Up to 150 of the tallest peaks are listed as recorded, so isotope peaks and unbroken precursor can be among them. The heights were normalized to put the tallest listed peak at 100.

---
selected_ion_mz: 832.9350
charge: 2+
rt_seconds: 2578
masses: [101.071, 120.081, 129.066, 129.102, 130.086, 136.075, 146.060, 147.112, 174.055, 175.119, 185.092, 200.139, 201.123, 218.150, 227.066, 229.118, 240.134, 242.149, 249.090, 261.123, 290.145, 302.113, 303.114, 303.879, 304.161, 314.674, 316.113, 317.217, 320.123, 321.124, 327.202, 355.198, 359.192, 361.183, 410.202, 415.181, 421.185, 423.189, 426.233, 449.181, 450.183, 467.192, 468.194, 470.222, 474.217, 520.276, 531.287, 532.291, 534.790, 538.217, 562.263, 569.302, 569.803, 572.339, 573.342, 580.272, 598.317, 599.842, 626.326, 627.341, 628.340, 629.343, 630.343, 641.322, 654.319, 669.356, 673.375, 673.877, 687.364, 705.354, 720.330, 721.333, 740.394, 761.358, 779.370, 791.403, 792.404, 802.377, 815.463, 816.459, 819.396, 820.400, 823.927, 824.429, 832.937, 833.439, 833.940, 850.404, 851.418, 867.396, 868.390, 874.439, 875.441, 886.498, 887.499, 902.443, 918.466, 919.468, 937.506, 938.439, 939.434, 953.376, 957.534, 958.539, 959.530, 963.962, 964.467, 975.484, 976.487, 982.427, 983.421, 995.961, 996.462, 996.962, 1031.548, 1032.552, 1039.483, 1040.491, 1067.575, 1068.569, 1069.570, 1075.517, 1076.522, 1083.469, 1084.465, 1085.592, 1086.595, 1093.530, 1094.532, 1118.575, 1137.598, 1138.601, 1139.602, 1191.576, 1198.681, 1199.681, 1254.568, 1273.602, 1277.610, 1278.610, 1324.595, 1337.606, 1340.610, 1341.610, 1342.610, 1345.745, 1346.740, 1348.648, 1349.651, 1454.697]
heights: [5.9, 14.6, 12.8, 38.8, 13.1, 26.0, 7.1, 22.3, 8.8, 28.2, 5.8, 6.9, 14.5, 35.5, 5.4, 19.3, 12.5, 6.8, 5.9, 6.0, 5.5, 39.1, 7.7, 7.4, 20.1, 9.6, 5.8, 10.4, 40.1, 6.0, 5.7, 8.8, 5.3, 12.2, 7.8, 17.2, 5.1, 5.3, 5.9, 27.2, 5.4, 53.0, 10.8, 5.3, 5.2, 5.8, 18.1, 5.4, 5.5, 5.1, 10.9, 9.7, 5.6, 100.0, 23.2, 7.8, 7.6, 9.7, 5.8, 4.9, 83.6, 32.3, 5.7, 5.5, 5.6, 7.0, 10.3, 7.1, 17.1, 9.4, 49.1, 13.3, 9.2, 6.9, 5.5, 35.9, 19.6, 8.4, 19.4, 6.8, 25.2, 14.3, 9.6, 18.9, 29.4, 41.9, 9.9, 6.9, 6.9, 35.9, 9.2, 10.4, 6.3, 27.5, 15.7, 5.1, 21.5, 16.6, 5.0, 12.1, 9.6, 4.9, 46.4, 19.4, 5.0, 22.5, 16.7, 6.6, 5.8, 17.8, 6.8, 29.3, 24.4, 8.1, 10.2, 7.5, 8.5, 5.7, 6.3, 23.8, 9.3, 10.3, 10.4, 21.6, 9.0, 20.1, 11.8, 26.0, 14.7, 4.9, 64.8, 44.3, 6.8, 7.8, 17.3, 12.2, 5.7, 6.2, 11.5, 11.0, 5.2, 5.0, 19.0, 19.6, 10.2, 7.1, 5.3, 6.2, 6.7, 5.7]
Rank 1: EW(kyn)FLQAAKDPSAVAK - 90%
PTMs: oxidation to kynurenine on W2 | Theoretical neutral mass: 1663.8570 Da | Species: Homo sapiens
Fragment annotation:
* 572.339 = y6
* 467.192 = b3
* 957.534 = y10
* 833.439 = p²⁺ isotope
* 320.123 = b2
* 302.113 = b2-H2O
* 129.102 = y1-H2O
* 218.150 = y2
* 832.937 = p²⁺
* 886.498 = y9
* 449.181 = b3-H2O
* 1093.530 = b9
* 1068.569 = y11-NH3
* 573.342 = y6 isotope
* 147.112 = y1
* 1085.592 = y11
* 958.539 = y10 isotope
* 815.463 = y8
* 824.429 = p-H2O²⁺ isotope
* 1198.681 = y12
* 687.364 = y7
* 887.499 = y9 isotope
* 1094.532 = b9 isotope
* 120.081 = immonium F
* 201.123 = y2-NH3
* 130.086 = y1-NH3
* 1199.681 = y12 isotope
* 1086.595 = y11 isotope
* 1277.610 = b11
* 1278.610 = b11 isotope
* 562.263 = b4-H2O
* 468.194 = b3 isotope
* 317.217 = y3
* 1076.522 = b9-H2O isotope
* 1075.517 = b9-H2O
* 673.375 = y13²⁺
* 833.940 = p²⁺ 2nd isotope
* 599.842 = y12²⁺
* 823.927 = p-H2O²⁺
* 1069.570 = y11-NH3 isotope
* 355.198 = internal PSAV
* 580.272 = b4
* 303.114 = b2-H2O isotope
* 673.877 = y13²⁺ isotope
* 1345.745 = y13
* 669.356 = y7-H2O
* 761.358 = b6-H2O
* 200.139 = y2-H2O
* 850.404 = b7
* 816.459 = y8 isotope
* 242.149 = internal LQ
* 1349.651 = b12 isotope
* 1067.575 = y11-H2O
* 1348.648 = b12
* 321.124 = b2 isotope
* 426.233 = internal PSAVA
* 101.071 = immonium Q
* 185.092 = internal PS
* 779.370 = b6
* 534.790 = y11-NH3²⁺
* 450.183 = b3-H2O isotope
* 1346.740 = y13 isotope

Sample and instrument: The sample analysed here came from Homo sapiens. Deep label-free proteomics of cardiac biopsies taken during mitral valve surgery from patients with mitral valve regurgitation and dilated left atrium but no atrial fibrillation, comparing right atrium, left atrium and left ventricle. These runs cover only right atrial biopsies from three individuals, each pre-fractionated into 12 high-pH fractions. The sample: material: right atrium biopsy; clinical group: mitral valve regurgitation; fraction: 1. Proteins were digested with trypsin. Instrument and fragmentation method: Q Exactive, HCD.